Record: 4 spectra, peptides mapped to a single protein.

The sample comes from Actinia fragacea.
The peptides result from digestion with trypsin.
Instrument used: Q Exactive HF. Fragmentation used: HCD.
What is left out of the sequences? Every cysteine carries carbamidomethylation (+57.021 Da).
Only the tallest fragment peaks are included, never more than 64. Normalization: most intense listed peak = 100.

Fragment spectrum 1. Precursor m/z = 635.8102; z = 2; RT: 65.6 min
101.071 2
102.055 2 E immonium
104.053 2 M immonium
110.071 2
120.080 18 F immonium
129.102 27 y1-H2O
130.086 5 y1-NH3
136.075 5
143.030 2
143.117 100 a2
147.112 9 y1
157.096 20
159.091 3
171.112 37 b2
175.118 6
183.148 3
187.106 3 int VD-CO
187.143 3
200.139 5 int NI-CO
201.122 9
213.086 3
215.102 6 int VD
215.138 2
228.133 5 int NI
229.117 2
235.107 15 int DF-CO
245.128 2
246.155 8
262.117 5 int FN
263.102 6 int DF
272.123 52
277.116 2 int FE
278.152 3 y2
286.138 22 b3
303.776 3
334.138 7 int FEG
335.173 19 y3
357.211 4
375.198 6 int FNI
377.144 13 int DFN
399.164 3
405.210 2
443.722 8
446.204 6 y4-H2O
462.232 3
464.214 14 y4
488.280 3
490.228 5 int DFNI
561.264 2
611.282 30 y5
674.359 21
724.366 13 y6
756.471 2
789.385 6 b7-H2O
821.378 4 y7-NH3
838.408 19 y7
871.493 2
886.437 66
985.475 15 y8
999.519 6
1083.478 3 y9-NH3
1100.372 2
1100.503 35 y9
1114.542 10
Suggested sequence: AVDFNIFEGMK [very high, 99%]

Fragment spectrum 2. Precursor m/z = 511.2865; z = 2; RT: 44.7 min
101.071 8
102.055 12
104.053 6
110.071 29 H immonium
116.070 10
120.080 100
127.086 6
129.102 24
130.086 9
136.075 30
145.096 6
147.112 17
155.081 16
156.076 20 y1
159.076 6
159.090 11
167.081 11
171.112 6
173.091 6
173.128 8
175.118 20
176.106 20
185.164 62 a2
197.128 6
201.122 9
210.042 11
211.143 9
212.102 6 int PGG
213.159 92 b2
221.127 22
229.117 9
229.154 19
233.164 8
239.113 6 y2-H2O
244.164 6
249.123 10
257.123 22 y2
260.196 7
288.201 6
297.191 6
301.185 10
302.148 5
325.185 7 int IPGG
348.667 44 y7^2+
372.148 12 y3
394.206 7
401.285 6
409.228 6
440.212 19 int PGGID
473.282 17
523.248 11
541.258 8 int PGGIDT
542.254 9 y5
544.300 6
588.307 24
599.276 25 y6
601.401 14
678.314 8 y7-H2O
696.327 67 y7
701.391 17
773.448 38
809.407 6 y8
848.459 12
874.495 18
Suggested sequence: LVIPGGIDTH [very high, 99%]

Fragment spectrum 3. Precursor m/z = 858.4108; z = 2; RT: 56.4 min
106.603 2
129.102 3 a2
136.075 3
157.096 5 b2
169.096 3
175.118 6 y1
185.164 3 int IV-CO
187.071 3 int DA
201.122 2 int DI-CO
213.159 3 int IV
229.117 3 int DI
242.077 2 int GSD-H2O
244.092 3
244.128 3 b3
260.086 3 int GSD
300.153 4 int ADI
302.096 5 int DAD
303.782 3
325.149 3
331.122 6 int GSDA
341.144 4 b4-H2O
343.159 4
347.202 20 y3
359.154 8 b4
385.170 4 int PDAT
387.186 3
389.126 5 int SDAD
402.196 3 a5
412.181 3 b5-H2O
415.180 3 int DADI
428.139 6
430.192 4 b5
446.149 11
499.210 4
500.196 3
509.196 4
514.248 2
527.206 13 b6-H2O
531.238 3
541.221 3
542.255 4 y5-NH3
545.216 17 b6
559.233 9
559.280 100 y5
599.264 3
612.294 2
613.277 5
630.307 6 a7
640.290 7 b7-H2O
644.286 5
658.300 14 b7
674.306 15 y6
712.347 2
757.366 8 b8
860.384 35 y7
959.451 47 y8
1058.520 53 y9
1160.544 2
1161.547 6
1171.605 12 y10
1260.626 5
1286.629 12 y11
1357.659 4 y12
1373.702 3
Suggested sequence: VGSDADIVVWDPDATR [very high, 99%]

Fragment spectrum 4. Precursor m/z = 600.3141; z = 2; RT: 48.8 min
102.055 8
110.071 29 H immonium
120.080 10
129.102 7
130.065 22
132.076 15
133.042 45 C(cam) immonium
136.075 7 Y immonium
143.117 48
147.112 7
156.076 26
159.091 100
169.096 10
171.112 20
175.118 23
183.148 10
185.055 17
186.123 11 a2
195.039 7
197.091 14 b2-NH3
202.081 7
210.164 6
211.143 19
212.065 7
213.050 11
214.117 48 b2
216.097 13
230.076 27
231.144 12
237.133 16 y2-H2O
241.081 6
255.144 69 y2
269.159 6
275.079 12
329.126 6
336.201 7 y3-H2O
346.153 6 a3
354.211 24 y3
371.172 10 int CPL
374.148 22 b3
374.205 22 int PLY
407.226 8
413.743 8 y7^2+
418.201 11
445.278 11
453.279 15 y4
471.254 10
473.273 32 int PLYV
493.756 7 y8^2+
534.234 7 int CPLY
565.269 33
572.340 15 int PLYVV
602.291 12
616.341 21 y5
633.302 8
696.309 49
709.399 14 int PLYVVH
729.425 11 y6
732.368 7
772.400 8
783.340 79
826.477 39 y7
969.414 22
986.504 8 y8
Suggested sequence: VNCPLYVVHV [very high, 99%]

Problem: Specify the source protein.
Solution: dihydropyrimidinase (LOC116307765, A0A6P8JAU8, Actinia tenebrosa).

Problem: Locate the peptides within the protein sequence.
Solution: LVIPGGIDTH (58-67), VNCPLYVVHV (240-249), VGSDADIVVWDPDATR (397-412), AVDFNIFEGMK (422-432).

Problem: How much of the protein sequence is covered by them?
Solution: Of the 568 residues in the protein, the peptides cover 47, or 8%.